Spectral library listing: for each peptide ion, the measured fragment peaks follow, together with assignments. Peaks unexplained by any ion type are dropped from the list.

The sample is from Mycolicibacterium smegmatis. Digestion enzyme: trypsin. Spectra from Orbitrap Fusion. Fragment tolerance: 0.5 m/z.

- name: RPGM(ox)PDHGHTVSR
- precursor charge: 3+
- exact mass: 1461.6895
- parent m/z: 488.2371
mz         INTENSITY  assignment
--------------------------------
129.20     0.17       a1
157.09     0.23       y1-H2O
175.20     0.48       y1
226.13     0.09       a2
245.17     0.20       y2-NH3
262.10     0.11       y2
300.32     0.38       y5 2+
311.29     0.22       b3
319.87     0.43       y6-H2O 2+
328.84     0.42       y6 2+
361.24     0.29       y3
388.28     0.25       y7-H2O 2+
397.43     0.94       y7 2+
458.11     0.30       b4
462.31     1.00       y4
482.42     0.39       precursor-H2O 3+
599.37     0.57       y5
600.38     0.22       y5 13C
656.39     0.82       y6
657.35     0.26       y6 13C
670.36     0.29       b6
671.37     0.13       b6 13C
793.45     0.13       y7
794.53     0.06       y7 13C
807.40     0.06       b7
864.45     0.06       b8
1005.54    0.06       y9
//
ID confidence: 0.99

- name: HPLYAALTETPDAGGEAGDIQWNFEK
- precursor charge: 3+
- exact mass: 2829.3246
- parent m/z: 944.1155
mz         INTENSITY  assignment
--------------------------------
136.09     1.00       imm(Y)
235.14     0.25       b2
330.20     0.11       b3-H2O
423.24     0.10       y3
582.21     0.09       b5
851.36     0.21       y6
867.50     0.12       b8 or y16 2+
1079.48    0.21       y8
1097.59    0.16       b10
1136.54    0.28       y9
1207.59    0.11       y10
1242.55    0.08       y23 2+
1289.73    0.24       y24-H2O 2+
1450.70    0.08       y13
//
ID confidence: 0.99

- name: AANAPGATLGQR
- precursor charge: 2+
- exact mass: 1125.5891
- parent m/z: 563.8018
mz         INTENSITY  assignment
--------------------------------
143.06     0.10       b2
158.08     0.08       y1-NH3
175.15     0.13       y1
240.03     0.03       b3-NH3
257.14     0.40       b3
285.14     0.06       y2-H2O
300.21     0.09       a4
328.16     0.12       b4
360.27     0.06       y3
400.29     0.36       y8 2+
473.34     0.06       y4
574.30     0.10       y5
702.44     0.16       y7
703.50     0.05       y7 13C
799.41     1.00       y8
800.36     0.28       y8 13C
824.52     0.03       b10
870.59     0.08       y9
984.53     0.03       y10
//
ID confidence: 0.99